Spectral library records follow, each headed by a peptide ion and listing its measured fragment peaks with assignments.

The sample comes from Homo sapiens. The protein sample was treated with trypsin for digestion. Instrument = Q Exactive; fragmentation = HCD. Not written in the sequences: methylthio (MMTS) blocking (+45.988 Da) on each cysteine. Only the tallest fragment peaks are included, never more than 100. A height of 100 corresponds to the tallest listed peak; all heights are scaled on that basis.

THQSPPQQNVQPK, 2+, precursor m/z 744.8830
107.97	6	?
110.07	14	immonium H
129.10	6	y1-H2O
141.04	4	?
147.11	4	y1
158.96	15	?
166.06	6	?
167.06	25	?
167.09	12	?
168.06	4	?
169.05	3	?
195.09	27	?
204.08	3	?
211.12	5	a2
221.10	4	b2-H2O
222.09	13	?
225.04	6	?
226.15	6	y2-H2O
239.11	100	b2
240.10	4	?
241.09	4	?
244.16	27	y2
266.12	7	int HQ
299.06	39	?
301.06	38	?
332.14	4	?
346.97	4	?
349.16	6	b3-H2O
354.21	5	y3-H2O
355.20	7	y3-NH3
358.16	4	?
359.03	14	?
360.03	16	?
361.03	20	?
363.02	4	?
367.17	36	b3
381.15	11	?
412.20	4	?
454.21	15	b4
556.89	16	?
574.89	5	?
650.87	4	?
664.33	5	?
792.39	7	?
938.51	17	y8
1035.56	52	y9
1122.58	18	y10
1233.62	12	y11-NH3
1245.58	5	b11
Confidence: 99%

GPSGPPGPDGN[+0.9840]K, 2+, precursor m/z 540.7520
84.08	13	immonium K-NH3
86.06	26	?
86.10	6	?
91.06	6	?
101.07	5	?
102.06	5	?
112.09	4	?
115.09	9	?
116.07	2	?
120.08	2	?
122.08	6	?
127.05	2	int SG-H2O
127.09	100	a2
129.07	2	?
129.10	28	y1-H2O
130.09	7	y1-NH3
139.09	2	?
143.08	16	?
145.06	6	int SG
147.11	9	y1
149.02	6	?
155.07	2	?
155.08	69	b2
157.10	10	int PS-CO
158.09	4	?
158.96	4	?
167.06	11	?
167.08	7	int PS-H2O
168.06	6	?
169.05	7	?
171.08	36	?
172.11	6	?
173.06	5	int DG
175.12	13	?
181.10	9	?
185.09	5	int PS
186.12	2	?
187.07	4	?
197.09	6	?
204.13	4	?
206.09	4	?
209.09	5	?
214.12	2	a3
223.06	4	?
224.10	22	b3-H2O
226.12	4	?
240.10	2	?
242.11	16	b3
254.11	2	?
281.12	11	b4-H2O
299.06	12	?
299.13	11	b4
299.17	3	?
300.06	12	?
301.06	26	?
303.06	12	?
309.15	4	int GPPG
319.16	12	y3
337.15	4	?
346.97	2	?
361.03	4	?
367.16	7	int PGPD
372.22	6	?
378.18	6	b5-H2O
391.69	16	y8²⁺
396.19	5	b5
414.20	2	?
417.04	2	?
418.03	2	?
419.03	6	?
426.58	5	?
429.25	11	?
432.22	54	?
432.73	2	?
434.19	6	y4
462.73	2	?
464.21	13	int PPGPD
483.71	4	?
493.24	2	b6
513.23	6	y5-H2O
528.31	4	?
531.24	12	y5
557.22	2	?
586.29	2	?
588.26	12	y6
636.26	5	?
641.33	5	?
656.37	8	?
667.30	5	y7-H2O
685.31	32	y7
746.38	2	?
764.35	5	y8-H2O
769.40	7	?
782.36	27	y8
811.39	2	?
839.39	11	y9
864.46	13	?
924.45	10	?
925.46	11	?
926.43	18	y10
Confidence: 95%

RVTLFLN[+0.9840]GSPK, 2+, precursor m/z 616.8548
86.10	55	immonium L/I
87.04	2	?
101.07	2	?
101.11	8	immonium K
102.06	6	?
110.07	6	?
112.09	2	immonium R-NH3
113.06	2	?
115.09	2	?
116.07	3	?
120.08	10	immonium F
129.05	2	?
129.07	2	?
129.10	52	y1-H2O
130.05	1	?
130.09	16	y1-NH3
131.07	9	?
136.08	5	?
145.05	4	?
145.10	1	?
147.08	3	?
147.11	35	y1
149.02	2	?
149.08	2	?
157.06	2	?
157.10	2	int SP-CO
157.11	4	?
173.13	7	int VT-CO
175.07	5	?
175.12	2	?
183.06	5	?
185.09	2	int SP
187.14	2	int TL-CO
188.10	6	?
189.09	7	?
196.11	2	?
197.13	2	int TL-H2O
201.12	6	int VT
203.07	2	?
206.11	1	?
209.13	2	?
211.16	3	?
215.14	2	int TL
224.10	2	?
226.16	17	y2-H2O
227.14	2	y2-NH3
229.12	3	int LN[+0.9840]
234.14	2	?
239.15	2	b2-NH3
240.13	2	?
242.08	2	?
244.17	100	y2
260.20	2	?
298.14	8	?
298.17	2	?
301.14	2	?
331.20	10	y3
341.22	2	?
370.21	16	y4-H2O
374.15	3	?
388.22	17	y4
392.16	3	?
467.22	2	?
470.31	5	b4
485.24	6	y5-H2O
503.24	14	y5
523.24	3	?
545.23	2	?
572.35	2	?
589.38	6	?
595.28	2	?
595.78	9	?
598.85	2	?
599.33	6	?
600.34	2	b5-NH3
607.85	13	p-H2O²⁺
608.35	18	p-H2O²⁺ M+1
641.31	2	?
702.46	13	a6
730.46	14	b6
742.34	4	?
747.48	2	?
748.47	6	?
773.50	7	?
806.35	7	?
828.46	6	b7-NH3
845.49	42	b7
874.50	5	?
902.52	13	b8
903.50	5	?
943.52	7	?
944.52	8	?
961.54	20	a9
971.53	9	b9-H2O
989.54	20	b9
Confidence: 99%

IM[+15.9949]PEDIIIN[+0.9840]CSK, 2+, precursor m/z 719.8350
101.07	7	?
102.06	7	immonium E
120.08	22	?
127.09	5	?
129.05	9	?
129.10	15	y1-H2O
133.06	18	?
133.09	9	?
136.08	20	?
143.08	7	?
147.11	8	y1
155.08	7	?
169.13	15	?
171.08	20	?
175.12	6	?
177.11	5	?
180.10	100	?
183.15	5	?
188.10	6	?
189.09	9	?
197.13	14	b2-CH4SO
211.09	5	?
227.10	6	?
235.14	6	?
261.13	24	b2
301.14	14	?
337.13	19	?
342.13	26	?
381.21	5	?
383.14	9	y3
427.22	9	?
441.30	31	?
455.21	28	?
498.17	27	y4
568.12	36	?
568.29	15	?
570.12	17	?
611.25	16	y5
624.08	63	?
626.31	6	?
724.34	7	y6
742.36	7	?
766.37	5	?
952.45	15	y8
981.41	7	?
1178.55	15	y10
Confidence: 99%